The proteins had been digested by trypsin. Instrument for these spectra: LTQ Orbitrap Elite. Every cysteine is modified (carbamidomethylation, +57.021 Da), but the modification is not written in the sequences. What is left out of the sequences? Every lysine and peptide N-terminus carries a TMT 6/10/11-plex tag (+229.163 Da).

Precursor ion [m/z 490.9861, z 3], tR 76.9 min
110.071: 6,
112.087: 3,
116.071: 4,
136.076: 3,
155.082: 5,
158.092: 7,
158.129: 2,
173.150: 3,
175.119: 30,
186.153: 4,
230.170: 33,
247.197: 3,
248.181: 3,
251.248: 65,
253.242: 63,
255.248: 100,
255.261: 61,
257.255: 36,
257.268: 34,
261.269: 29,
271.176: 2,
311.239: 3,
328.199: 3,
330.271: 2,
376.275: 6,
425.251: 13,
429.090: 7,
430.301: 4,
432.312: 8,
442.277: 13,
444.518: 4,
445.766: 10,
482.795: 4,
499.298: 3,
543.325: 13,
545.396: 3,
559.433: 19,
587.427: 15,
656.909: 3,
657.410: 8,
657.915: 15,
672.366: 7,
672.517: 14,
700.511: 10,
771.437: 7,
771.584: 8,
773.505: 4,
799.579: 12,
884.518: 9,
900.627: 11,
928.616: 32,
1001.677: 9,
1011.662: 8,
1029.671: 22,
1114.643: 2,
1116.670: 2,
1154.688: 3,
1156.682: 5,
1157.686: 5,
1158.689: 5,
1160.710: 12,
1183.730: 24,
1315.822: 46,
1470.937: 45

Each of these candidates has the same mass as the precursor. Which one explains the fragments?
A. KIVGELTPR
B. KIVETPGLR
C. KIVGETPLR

(B)

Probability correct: 99%
Marked peaks:
mz,ion
112.087,imm(R-NH3)
158.092,y1-NH3
175.119,y1
230.170,intact tag
271.176,y2-NH3
328.199,y3-NH3
425.251,y4-NH3
442.277,y4
543.325,y5
559.433,a1
587.427,b1
672.366,y6
672.517,a2
700.511,b2
771.437,y7
771.584,a3
799.579,b3
884.518,y8
900.627,a4
928.616,b4
1001.677,a5
1011.662,b5-H2O
1029.671,b5
1183.730,b7
1470.937,prec